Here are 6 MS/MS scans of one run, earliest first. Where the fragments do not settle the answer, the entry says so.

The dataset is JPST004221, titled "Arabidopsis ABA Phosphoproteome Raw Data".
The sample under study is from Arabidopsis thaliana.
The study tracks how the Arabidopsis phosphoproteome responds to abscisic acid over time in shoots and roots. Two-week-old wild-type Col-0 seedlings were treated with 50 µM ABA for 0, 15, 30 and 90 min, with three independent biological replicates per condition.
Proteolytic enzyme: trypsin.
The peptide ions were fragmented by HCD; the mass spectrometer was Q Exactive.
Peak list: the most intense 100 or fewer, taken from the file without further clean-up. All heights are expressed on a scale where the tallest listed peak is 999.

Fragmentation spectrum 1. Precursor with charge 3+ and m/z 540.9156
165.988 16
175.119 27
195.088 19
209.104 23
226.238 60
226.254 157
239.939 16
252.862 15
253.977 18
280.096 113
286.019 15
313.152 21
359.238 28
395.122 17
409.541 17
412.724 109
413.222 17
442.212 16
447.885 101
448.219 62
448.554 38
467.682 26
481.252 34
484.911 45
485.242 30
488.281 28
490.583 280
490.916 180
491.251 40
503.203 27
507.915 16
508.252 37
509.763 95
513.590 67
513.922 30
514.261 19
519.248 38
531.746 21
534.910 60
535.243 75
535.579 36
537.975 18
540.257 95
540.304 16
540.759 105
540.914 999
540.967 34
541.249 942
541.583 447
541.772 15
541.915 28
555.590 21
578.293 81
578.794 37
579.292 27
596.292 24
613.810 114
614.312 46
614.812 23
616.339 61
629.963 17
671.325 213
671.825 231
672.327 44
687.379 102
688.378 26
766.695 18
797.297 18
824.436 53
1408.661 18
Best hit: C(+47.98)KDAHGHHAQEALR (prob. 85%)
Calculated monoisotopic mass: 1619.7223 Da
Cleavages seen: 12 of 13
Peak labels: 540.914 -> p+++, 541.249 -> p+++ 13C, 541.583 -> p+++ 13C2, 490.583 -> y(13)+++, 671.825 -> y(12)++ 13C, 671.325 -> y(12)++, 490.916 -> y(13)+++ 13C, 613.810 -> y(11)++, 280.096 -> b(2), 412.724 -> y(7)++, 687.379 -> y(6), 447.885 -> y(12)+++, 509.763 -> y(9)++, 578.293 -> y(10)++, 535.243 -> p-NH3+++, 448.219 -> y(12)+++ 13C, 616.339 -> y(5), 534.910 -> p-H2O+++, 824.436 -> y(7), 614.312 -> y(11)++ 13C, 672.327 -> y(12)++ 13C2, 491.251 -> y(13)+++ 13C2, 448.554 -> y(12)+++ 13C2, 578.794 -> y(10)++ 13C, 535.579 -> p-NH3+++ 13C, 481.252 -> y(8)++, 488.281 -> y(4), 359.238 -> y(3), 541.915 -> p+++ 13C3, 175.119 -> y(1), 503.203 -> b(9)++, 579.292 -> y(10)++ 13C2, 467.682 -> b(8)++, 688.378 -> y(6) 13C, 614.812 -> y(11)++ 13C2, 209.104 -> int AH, 195.088 -> int HG, 797.297 -> b(7), 409.541 -> y(11)+++, 395.122 -> b(3), 413.222 -> y(7)++ 13C

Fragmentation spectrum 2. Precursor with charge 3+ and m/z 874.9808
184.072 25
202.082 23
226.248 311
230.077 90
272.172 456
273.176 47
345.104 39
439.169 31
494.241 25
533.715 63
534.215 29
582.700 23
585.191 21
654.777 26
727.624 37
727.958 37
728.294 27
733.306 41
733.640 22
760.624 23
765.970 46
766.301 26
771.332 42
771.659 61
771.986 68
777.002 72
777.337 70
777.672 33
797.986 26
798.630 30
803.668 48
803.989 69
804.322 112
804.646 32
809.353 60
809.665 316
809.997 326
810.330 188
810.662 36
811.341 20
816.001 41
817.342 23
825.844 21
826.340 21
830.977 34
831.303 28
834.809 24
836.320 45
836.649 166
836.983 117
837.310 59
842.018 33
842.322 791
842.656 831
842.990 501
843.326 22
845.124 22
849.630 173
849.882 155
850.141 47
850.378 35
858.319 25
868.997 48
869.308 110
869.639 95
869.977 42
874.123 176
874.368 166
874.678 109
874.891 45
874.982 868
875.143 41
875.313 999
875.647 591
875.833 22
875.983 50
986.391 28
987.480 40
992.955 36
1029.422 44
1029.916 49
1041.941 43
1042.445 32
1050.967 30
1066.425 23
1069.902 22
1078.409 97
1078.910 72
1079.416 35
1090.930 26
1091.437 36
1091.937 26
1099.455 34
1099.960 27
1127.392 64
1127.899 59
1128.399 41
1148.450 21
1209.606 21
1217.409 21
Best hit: NDDGGGS(+79.97)GSKFDLEGS(+79.97)EKEDS(+79.97)PR (prob. 80%); or NDDGGGSGS(+79.97)KFDLEGS(+79.97)EKEDS(+79.97)PR (prob. 10%)
Same sequence; the site is what is uncertain.
Peak labels (best match): 875.313 -> p+++ 13C, 874.982 -> p+++, 842.656 -> p-H3PO4+++ 13C, 842.322 -> p-H3PO4+++, 875.647 -> p+++ 13C2, 842.990 -> p-H3PO4+++ 13C2, 272.172 -> y(2), 849.882 -> y(14)-H3PO4++, 869.308 -> p-NH3+++, 869.639 -> p-NH3+++ 13C, 230.077 -> b(2), 1127.392 -> b(21)-H3PO4++, 533.715 -> y(9)-H3PO4++, 1127.899 -> b(21)-H3PO4++ 13C, 875.983 -> p+++ 13C3, 273.176 -> y(2) 13C, 869.977 -> p-NH3+++ 13C2, 1128.399 -> b(21)-H3PO4++ 13C2, 345.104 -> b(3), 1091.437 -> y(20)-H3PO4++ 13C, 850.378 -> y(14)-H3PO4++ 13C, 439.169 -> y(3), 534.215 -> y(9)-H3PO4++ 13C, 986.391 -> b(19)-H3PO4++, 654.777 -> y(11)-H3PO4++, 1090.930 -> y(20)-H3PO4++, 1091.937 -> y(20)-H3PO4++ 13C2, 834.809 -> y(13)++, 202.082 -> a(2), 1066.425 -> y(9)-H3PO4, 582.700 -> y(9)++, 843.326 -> p-H3PO4+++ 13C3, 1148.450 -> y(21)-H3PO4++, 585.191 -> b(7)-H3PO4, 1217.409 -> b(12)

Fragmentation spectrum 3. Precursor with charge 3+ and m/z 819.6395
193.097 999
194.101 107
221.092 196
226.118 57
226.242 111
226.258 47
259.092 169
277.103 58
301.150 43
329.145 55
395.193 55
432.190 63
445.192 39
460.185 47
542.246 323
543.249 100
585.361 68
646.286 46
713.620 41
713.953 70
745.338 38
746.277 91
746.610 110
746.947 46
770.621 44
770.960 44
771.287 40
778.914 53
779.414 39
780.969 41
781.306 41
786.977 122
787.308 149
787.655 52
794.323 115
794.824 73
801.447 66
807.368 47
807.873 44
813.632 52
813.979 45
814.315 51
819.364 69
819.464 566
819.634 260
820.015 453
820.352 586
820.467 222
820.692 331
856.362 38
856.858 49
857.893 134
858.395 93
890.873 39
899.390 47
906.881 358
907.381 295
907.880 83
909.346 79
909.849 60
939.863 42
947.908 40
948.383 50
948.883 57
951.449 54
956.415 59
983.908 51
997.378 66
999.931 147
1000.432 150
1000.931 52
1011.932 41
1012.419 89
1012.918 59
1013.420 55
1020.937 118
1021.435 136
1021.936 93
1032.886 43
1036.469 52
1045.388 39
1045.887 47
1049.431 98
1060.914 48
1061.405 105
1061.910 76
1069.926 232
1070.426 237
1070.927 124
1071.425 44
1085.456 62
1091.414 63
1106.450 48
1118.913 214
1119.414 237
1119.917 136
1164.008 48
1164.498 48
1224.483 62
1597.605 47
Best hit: GYDGADS(+79.97)PIRES(+79.97)PSRS(+79.97)PPAEE (prob. 65%); or GYDGADS(+79.97)PIRES(+79.97)PS(+79.97)RSPPAEE (prob. 15%); or GYDGADS(+79.97)PLRES(+79.97)PS(+79.97)RSPPAEE (prob. 15%)
Peak labels (best match): 193.097 -> a(2), 542.246 -> y(5), 1070.426 -> y(19)-H3PO4++ 13C, 1119.414 -> y(19)++ 13C, 1069.926 -> y(19)-H3PO4++, 1118.913 -> y(19)++, 221.092 -> b(2), 259.092 -> y(2)-H2O, 787.308 -> p-H3PO4+++ 13C, 1119.917 -> y(19)++ 13C2, 1070.927 -> y(19)-H3PO4++ 13C2, 786.977 -> p-H3PO4+++, 746.610 -> y(19)+++ 13C, 194.101 -> a(2) 13C, 1061.405 -> y(18)++, 543.249 -> y(5) 13C, 1049.431 -> y(9), 746.277 -> y(19)+++, 1012.419 -> y(18)-H3PO4++, 909.346 -> b(16)-H3PO4++, 1061.910 -> y(18)++ 13C, 997.378 -> y(16)++, 909.849 -> b(16)-H3PO4++ 13C, 1012.918 -> y(18)-H3PO4++ 13C, 277.103 -> y(2), 948.883 -> y(16)-H3PO4++ 13C, 395.193 -> int PPAE, 1013.420 -> y(18)-H3PO4++ 13C2, 951.449 -> y(9)-H3PO4, 813.632 -> p-H2O+++, 983.908 -> y(17)-H3PO4++, 948.383 -> y(16)-H3PO4++, 856.858 -> y(14)++ 13C, 1106.450 -> b(20)-H3PO4++, 807.368 -> y(14)-H3PO4++, 746.947 -> y(19)+++ 13C2, 807.873 -> y(14)-H3PO4++ 13C, 1071.425 -> y(19)-H3PO4++ 13C3, 1032.886 -> y(17)++, 939.863 -> y(15)++, 890.873 -> y(15)-H3PO4++, 445.192 -> y(4), 856.362 -> y(14)++

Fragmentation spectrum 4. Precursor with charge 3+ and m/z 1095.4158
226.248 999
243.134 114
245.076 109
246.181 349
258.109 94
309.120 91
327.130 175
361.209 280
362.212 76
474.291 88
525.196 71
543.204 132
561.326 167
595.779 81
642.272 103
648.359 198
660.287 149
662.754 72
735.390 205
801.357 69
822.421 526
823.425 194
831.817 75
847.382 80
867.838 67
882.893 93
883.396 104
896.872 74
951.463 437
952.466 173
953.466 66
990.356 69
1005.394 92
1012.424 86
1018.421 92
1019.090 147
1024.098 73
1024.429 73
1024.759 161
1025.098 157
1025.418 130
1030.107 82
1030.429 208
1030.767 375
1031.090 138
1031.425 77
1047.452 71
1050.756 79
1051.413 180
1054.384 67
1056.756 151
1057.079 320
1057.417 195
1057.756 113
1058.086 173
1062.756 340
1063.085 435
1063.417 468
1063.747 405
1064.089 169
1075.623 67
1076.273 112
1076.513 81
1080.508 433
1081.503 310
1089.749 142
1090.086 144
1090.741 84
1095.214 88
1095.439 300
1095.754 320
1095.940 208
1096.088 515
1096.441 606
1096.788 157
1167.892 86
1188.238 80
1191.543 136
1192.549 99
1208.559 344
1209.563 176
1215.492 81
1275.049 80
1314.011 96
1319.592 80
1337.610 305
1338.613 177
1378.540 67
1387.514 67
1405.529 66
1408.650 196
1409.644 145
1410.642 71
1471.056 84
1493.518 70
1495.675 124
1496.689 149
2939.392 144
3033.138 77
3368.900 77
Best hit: ESQSEVKS(+79.97)NS(+79.97)DAAS(+79.97)ESAEQEESSSSIDVK (prob. 55%); or ESQS(+79.97)EVKS(+79.97)NSDAAS(+79.97)ESAEQEESSSSIDVK (prob. 20%); or ESQS(+79.97)EVKSNS(+79.97)DAAS(+79.97)ESAEQEESSSSIDVK (prob. 5%)
Same sequence; the site is what is uncertain.
Peak labels (best match): 822.421 -> y(8), 1063.417 -> p-H3PO4+++ 13C2, 951.463 -> y(9), 1063.085 -> p-H3PO4+++ 13C, 1080.508 -> y(10), 1063.747 -> p-H3PO4+++ 13C3, 246.181 -> y(2), 1208.559 -> y(11), 1062.756 -> p-H3PO4+++, 1081.503 -> y(10) 13C, 1337.610 -> y(12), 361.209 -> y(3), 735.390 -> y(7), 648.359 -> y(6), 1408.650 -> y(13), 823.425 -> y(8) 13C, 1051.413 -> b(9)-H2O, 1338.613 -> y(12) 13C, 1209.563 -> y(11) 13C, 327.130 -> b(3)-H2O, 952.466 -> y(9) 13C, 561.326 -> y(5), 1496.689 -> y(14) 13C, 660.287 -> b(6), 1409.644 -> y(13) 13C, 1090.086 -> p-NH3+++ 13C, 1089.749 -> p-NH3+++, 1191.543 -> y(11)-NH3, 543.204 -> b(5)-H2O, 1495.675 -> y(14), 883.396 -> y(17)-H3PO4++ 13C, 642.272 -> b(6)-H2O, 1192.549 -> y(11)-NH3 13C, 258.109 -> int EQ, 882.893 -> y(17)-H3PO4++, 474.291 -> y(4), 1471.056 -> b(27)-H3PO4++, 595.779 -> y(11)-H2O++, 847.382 -> y(16)-H3PO4++, 1319.592 -> y(12)-H2O, 362.212 -> y(3) 13C, 662.754 -> b(12)-H3PO4++, 1410.642 -> y(13) 13C2, 1493.518 -> b(13), 953.466 -> y(9) 13C2

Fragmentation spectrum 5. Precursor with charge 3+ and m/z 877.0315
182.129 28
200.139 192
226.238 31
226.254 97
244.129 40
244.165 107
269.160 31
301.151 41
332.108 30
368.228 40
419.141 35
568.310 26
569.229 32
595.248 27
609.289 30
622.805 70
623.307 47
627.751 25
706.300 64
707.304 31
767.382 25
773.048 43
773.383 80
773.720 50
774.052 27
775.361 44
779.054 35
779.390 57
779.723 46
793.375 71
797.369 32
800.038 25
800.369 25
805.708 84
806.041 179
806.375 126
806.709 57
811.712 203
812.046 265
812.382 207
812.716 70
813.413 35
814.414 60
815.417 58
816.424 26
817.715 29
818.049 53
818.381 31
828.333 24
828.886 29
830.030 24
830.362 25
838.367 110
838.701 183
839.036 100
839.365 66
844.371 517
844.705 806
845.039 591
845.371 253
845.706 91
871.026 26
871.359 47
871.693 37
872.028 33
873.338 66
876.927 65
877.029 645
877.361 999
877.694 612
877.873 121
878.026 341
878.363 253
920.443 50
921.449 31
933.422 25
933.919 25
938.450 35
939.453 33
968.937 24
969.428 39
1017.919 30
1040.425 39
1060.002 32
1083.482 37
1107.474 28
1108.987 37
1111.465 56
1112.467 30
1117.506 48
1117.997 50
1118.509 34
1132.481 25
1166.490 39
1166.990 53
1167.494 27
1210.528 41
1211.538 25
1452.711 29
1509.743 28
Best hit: AKS(+79.97)VEAGSNLT(+79.97)S(+79.97)PAKELHASS(+79.97)PK (prob. 35%); or AKS(+79.97)VEAGS(+79.97)NLTS(+79.97)PAKELHASS(+79.97)PK (prob. 35%); or AKS(+79.97)VEAGS(+79.97)NLT(+79.97)SPAKELHASS(+79.97)PK (prob. 10%)
Same sequence; the site is what is uncertain.
Peak labels (best match): 877.361 -> p+++ 13C, 844.705 -> p-H3PO4+++ 13C, 877.029 -> p+++, 877.694 -> p+++ 13C2, 845.039 -> p-H3PO4+++ 13C2, 844.371 -> p-H3PO4+++, 878.026 -> p+++ 13C3, 845.371 -> p-H3PO4+++ 13C3, 200.139 -> b(2), 244.165 -> y(2), 622.805 -> y(11)++, 1166.990 -> y(21)-H3PO4++ 13C, 871.359 -> p-NH3+++, 623.307 -> y(11)++ 13C, 368.228 -> b(4)-H3PO4, 1166.490 -> y(21)-H3PO4++, 871.693 -> p-NH3+++ 13C, 872.028 -> p-NH3+++ 13C2, 569.229 -> y(5), 269.160 -> b(3)-H3PO4, 1017.919 -> y(18)++, 182.129 -> b(2)-H2O, 595.248 -> b(5), 1167.494 -> y(21)-H3PO4++ 13C2, 568.310 -> b(6)-H3PO4, 871.026 -> p-H2O+++, 933.919 -> y(17)-H3PO4++ 13C, 933.422 -> y(17)-H3PO4++, 968.937 -> y(18)-H3PO4++

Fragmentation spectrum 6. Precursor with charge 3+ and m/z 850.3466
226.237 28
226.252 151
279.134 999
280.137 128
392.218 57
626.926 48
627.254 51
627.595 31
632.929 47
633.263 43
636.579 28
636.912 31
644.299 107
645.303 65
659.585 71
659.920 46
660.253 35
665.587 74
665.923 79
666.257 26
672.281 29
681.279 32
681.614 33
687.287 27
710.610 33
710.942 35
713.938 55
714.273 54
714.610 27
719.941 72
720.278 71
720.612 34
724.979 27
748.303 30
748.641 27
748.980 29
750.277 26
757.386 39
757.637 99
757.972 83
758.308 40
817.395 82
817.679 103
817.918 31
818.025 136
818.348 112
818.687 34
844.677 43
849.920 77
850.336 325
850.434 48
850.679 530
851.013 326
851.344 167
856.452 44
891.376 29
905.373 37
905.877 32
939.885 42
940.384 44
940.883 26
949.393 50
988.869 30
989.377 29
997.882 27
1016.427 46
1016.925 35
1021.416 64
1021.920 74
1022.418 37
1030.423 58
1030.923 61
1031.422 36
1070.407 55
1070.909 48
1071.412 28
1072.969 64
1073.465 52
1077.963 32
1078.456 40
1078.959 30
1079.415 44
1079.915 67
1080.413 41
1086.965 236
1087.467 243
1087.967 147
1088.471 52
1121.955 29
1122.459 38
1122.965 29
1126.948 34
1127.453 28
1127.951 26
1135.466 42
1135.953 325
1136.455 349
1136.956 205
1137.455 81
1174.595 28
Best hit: TNS(+79.97)DREFTSDHEVDGHSYLPY (prob. 50%); or T(+79.97)NSDREFTSDHEVDGHSYLPY (prob. 15%); or TNSDREFTS(+79.97)DHEVDGHSYLPY (prob. 15%); or TNSDREFT(+79.97)SDHEVDGHSYLPY (prob. 10%)
Same sequence; the site is what is uncertain.
Peak labels (best match): 279.134 -> y(2), 1136.455 -> b(19)++ 13C, 1135.953 -> b(19)++, 1087.467 -> b(19)-H3PO4++ 13C, 1086.965 -> b(19)-H3PO4++, 1136.956 -> b(19)++ 13C2, 1087.967 -> b(19)-H3PO4++ 13C2, 280.137 -> y(2) 13C, 1137.455 -> b(19)++ 13C3, 1079.915 -> b(18)++ 13C, 1030.923 -> b(18)-H3PO4++ 13C, 1030.423 -> b(18)-H3PO4++, 392.218 -> y(3), 1070.407 -> b(18)-H2O++, 1088.471 -> b(19)-H3PO4++ 13C3, 1070.909 -> b(18)-H2O++ 13C, 1079.415 -> b(18)++, 844.677 -> p-NH3+++, 1135.466 -> b(10)-H3PO4, 1080.413 -> b(18)++ 13C2, 905.373 -> b(16)-H3PO4++, 1031.422 -> b(18)-H3PO4++ 13C2, 1126.948 -> b(19)-H2O++, 905.877 -> b(16)-H3PO4++ 13C, 988.869 -> b(17)-H2O++, 989.377 -> b(17)-H2O++ 13C, 1071.412 -> b(18)-H2O++ 13C2, 1127.453 -> b(19)-H2O++ 13C, 997.882 -> b(17)++, 1127.951 -> b(19)-H2O++ 13C2, 750.277 -> b(12)++